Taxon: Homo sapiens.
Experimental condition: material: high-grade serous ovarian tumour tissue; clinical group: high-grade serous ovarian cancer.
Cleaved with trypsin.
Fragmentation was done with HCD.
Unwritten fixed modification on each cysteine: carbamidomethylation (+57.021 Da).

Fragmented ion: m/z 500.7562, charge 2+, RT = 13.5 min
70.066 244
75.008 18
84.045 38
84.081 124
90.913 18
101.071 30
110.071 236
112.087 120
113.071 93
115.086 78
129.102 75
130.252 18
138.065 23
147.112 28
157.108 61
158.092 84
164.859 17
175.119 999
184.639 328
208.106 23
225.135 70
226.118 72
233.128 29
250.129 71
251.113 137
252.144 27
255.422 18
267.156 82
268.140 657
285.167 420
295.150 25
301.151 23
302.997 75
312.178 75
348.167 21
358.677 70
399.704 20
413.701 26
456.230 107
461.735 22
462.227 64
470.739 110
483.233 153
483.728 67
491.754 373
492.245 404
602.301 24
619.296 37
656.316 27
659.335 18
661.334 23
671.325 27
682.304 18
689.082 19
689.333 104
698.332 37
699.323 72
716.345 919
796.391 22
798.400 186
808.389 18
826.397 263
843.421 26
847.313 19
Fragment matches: y1 = 175.119 | y2 = 312.178 | y4 = 456.230 | y5 = 619.296 | y6 = 716.345 | y6(2+) = 358.677 | b2 = 285.167 | b5 = 602.301 | b6 = 689.333 | b7 = 826.397 | b7(2+) = 413.701 | y1-H2O = 157.108 | y1-NH3 = 158.092 | y2-NH3 = 295.150 | y6-H2O = 698.332 | y6-NH3 = 699.323 | b2-H2O = 267.156 | b2-NH3 = 268.140 | b6-H2O = 671.325 | b7-H2O = 808.389 | a1 = 101.071 | a7 = 798.400 | precursor-H2O(2+) = 491.754 | precursor-NH3(2+) = 492.245 | P immonium = 70.066 | Q-NH3 immonium = 84.045 | H immonium = 110.071 | R-NH3 immonium = 112.087
Peptide candidates:
- QRPYGSHR	very strong, 99%
Modifications: none | Calculated mass: 999.4999 Da | Error: -2.0 ppm | Share of listed intensity explained: 74% | Cleavages seen: 6 of 7 | Source protein: Desmoplakin (DSP, P15924) | Taxon: Homo sapiens | Measured neutral mass: 999.498 Da | Order taken from the database: Q1-R2